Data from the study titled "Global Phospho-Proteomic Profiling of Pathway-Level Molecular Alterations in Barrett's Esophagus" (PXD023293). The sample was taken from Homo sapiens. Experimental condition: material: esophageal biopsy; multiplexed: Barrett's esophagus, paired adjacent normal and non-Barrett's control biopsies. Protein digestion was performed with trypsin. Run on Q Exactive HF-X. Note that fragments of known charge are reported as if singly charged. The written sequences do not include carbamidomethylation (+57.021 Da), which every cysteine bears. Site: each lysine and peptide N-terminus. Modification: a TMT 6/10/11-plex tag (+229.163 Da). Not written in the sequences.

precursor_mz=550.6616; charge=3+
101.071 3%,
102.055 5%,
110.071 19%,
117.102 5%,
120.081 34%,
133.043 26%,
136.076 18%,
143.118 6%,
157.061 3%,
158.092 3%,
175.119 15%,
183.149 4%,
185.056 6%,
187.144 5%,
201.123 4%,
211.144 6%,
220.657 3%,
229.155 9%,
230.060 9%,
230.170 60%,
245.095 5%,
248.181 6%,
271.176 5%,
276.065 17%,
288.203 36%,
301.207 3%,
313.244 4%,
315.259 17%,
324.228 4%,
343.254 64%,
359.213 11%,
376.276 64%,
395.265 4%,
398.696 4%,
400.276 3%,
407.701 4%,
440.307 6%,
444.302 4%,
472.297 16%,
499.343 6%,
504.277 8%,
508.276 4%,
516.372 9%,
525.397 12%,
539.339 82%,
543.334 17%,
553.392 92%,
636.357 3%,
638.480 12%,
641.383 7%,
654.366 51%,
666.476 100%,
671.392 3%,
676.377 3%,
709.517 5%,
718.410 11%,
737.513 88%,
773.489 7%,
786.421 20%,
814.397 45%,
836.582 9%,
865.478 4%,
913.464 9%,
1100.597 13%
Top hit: LPLLAVCDYK
Confidence: almost certain, 99%
Competing matches: none in contention
Precursor error: +0.1 ppm; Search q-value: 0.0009; Protein match: Plectin (PLEC, Q15149); Protein positions: 944-953; Species: Homo sapiens; Neutral mass: 1648.963 Da
Peak labels:
- imm. C(cam), 133.04
- imm. Y, 136.08
- int. PL-CO, 183.15
- int. PL, 211.14
- intact tag, 230.17
- int. CD, 276.07
- a1, 315.26
- int. PLL, 324.23
- b1, 343.25
- y1, 376.28
- int. PLLA, 395.27
- y4-H2O++, 398.70
- y4++, 407.70
- b2, 440.31
- a3, 525.40
- y2, 539.34
- b3, 553.39
- y3-H2O, 636.36
- a4, 638.48
- y3, 654.37
- b4, 666.48
- a5, 709.52
- b5, 737.51
- y4, 814.40
- b6, 836.58
- y5, 913.46